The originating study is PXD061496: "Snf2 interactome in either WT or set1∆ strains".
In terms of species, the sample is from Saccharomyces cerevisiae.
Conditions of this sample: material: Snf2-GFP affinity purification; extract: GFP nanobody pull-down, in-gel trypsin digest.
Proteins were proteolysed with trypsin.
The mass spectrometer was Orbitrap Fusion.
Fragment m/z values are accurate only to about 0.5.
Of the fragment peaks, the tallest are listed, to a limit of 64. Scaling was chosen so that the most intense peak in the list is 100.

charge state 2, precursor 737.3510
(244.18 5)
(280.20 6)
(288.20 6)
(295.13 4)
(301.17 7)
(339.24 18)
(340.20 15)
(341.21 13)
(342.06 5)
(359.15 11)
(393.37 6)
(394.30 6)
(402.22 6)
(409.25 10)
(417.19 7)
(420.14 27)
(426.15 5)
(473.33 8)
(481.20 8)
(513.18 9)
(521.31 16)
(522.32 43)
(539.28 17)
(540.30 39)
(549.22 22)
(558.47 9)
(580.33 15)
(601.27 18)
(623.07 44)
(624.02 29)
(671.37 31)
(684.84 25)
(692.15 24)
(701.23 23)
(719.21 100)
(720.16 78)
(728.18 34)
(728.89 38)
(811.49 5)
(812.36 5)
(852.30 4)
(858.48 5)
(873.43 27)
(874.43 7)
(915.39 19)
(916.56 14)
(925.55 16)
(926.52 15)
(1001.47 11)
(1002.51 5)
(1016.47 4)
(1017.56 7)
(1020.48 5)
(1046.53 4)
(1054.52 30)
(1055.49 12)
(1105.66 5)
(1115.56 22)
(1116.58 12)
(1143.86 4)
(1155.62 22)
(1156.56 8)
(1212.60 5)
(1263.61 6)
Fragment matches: 244.18 y2-H2O, 301.17 y3-H2O, 359.15 b3, 402.22 y4-H2O, 420.14 y4, 473.33 b4, 549.22 y5, 558.47 y10²⁺, 601.27 b5, 671.37 b12²⁺ or y12-H2O²⁺, 728.18 precursor-H2O²⁺, 873.43 y8, 874.43 y8+i, 925.55 b8, 1001.47 y9, 1002.51 y9+i, 1054.52 b9, 1055.49 b9+i, 1115.56 y10, 1116.58 y10+i, 1155.62 b10, 1156.56 b10+i, 1212.60 b11
Sequence: NPFNKPNIETGEN
Conf.: 99%
Molecular formula: C63H96N18O23 | Monoisotopic mass: 1472.6896 Da | Cleavages seen: 7 of 12 | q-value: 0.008 | Organism: Saccharomyces cerevisiae | Measured neutral mass: 1472.687 Da